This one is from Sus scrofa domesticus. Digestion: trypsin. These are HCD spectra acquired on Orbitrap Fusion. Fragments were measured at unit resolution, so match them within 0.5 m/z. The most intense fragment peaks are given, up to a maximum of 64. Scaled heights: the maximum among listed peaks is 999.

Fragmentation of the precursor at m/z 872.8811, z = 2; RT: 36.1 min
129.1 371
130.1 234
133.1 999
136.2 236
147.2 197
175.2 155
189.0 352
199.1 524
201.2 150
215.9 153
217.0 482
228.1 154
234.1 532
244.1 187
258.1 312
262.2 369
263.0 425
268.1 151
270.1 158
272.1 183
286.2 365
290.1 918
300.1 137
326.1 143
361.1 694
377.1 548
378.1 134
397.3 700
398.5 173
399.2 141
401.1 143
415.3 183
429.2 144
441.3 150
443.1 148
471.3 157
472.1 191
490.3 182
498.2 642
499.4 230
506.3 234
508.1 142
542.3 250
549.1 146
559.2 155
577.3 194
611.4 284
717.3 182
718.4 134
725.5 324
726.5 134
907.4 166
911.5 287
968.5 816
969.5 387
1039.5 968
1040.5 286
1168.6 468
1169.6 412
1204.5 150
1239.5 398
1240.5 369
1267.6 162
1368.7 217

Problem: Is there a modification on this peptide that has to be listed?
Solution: Yes. The peptide carries the following: carbamidomethylation on C3.

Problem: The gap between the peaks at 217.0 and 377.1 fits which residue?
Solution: The spacing comes out at 160.1. That corresponds to cysteine (C) with carbamidomethylation, residue mass 160.0.

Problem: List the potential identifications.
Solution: SEC[Carbamidomethyl]EAEAGWNLTYSK, 0.99

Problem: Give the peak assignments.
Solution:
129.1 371 y1-H2O
130.1 234 unknown
133.1 999 unknown
136.2 236 immonium Y
147.2 197 y1
175.2 155 unknown
189.0 352 a2
199.1 524 b2-H2O
201.2 150 unknown
215.9 153 unknown
217.0 482 b2
228.1 154 unknown
234.1 532 y2
244.1 187 unknown
258.1 312 unknown
262.2 369 unknown
263.0 425 unknown
268.1 151 unknown
270.1 158 unknown
272.1 183 unknown
286.2 365 unknown
290.1 918 unknown
300.1 137 unknown
326.1 143 unknown
361.1 694 unknown
377.1 548 b3
378.1 134 b3 iso1
397.3 700 y3
398.5 173 y3 iso1
399.2 141 unknown
401.1 143 unknown
415.3 183 unknown
429.2 144 unknown
441.3 150 unknown
443.1 148 unknown
471.3 157 unknown
472.1 191 unknown
490.3 182 unknown
498.2 642 y4
499.4 230 y4 iso1
506.3 234 unknown
508.1 142 unknown
542.3 250 unknown
549.1 146 unknown
559.2 155 b5-H2O
577.3 194 b5
611.4 284 y5
717.3 182 unknown
718.4 134 unknown
725.5 324 y6
726.5 134 y6 iso1
907.4 166 unknown
911.5 287 y7
968.5 816 y8
969.5 387 y8 iso1
1039.5 968 y9
1040.5 286 y9 iso1
1168.6 468 y10
1169.6 412 y10 iso1
1204.5 150 unknown
1239.5 398 y11
1240.5 369 y11 iso1
1267.6 162 unknown
1368.7 217 y12

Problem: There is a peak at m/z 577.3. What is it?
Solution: The signal at m/z 577.3 corresponds to b5, namely the first 5 residues (SECEA), charge 1+.